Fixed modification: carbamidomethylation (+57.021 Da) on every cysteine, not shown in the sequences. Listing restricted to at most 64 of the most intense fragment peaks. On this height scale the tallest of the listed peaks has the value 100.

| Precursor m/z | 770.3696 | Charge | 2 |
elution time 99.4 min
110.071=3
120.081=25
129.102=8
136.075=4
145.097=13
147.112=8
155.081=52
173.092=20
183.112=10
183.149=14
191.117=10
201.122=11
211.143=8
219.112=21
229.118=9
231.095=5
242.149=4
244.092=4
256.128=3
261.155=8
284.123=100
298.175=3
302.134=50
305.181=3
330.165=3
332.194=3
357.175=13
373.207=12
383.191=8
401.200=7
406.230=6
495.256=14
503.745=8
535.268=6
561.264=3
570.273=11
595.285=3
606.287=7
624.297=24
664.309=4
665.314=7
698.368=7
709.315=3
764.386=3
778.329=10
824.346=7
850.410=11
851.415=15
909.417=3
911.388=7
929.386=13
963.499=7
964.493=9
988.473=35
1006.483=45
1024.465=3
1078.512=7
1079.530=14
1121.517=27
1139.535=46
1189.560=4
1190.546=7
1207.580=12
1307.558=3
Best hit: ATEVPLSW[Dioxidation]ESFNK - fairly high
Modified residues: dioxidation on W8
Elemental formula: C69H102N16O24
Monoisotopic mass: 1538.7253 Da
Explained intensity: 63%
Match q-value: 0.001
Protein's organism: Mus musculus
Neutral mass: 1538.725 Da
Order not fixed by the main ion series: A1-T2, P5-S7, S10-F11
Fragment annotation:
147.112,y1+
261.155,y2+
495.256,y4+
624.297,y5+
1139.535,y9+
570.273,y9++
173.092,b2+
302.134,b3+
401.200,b4+
698.368,b7+
129.102,y1-H2O+
606.287,y5-H2O+
911.388,y7-H2O+
1024.465,y8-H2O+
1121.517,y9-H2O+
561.264,y9-H2O++
155.081,b2-H2O+
284.123,b3-H2O+
383.191,b4-H2O+
145.097,a2+
373.207,a4+
183.112,int LS-H2O
183.149,int PL-CO
201.122,int LS
211.143,int PL
229.118,int EV
231.095,int TE
298.175,int PLS
330.165,int TEV
120.081,imm. F

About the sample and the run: organism=Mus musculus. Experimental condition: strain: Pkd1 flox/flox; Pax8rtTA; TetOCre; material: primary kidney cell culture; extract: anti-Anks3 immunoprecipitate, 75 kDa gel band. Proteins were subjected to digestion with trypsin. These spectra were measured on Q Exactive Plus.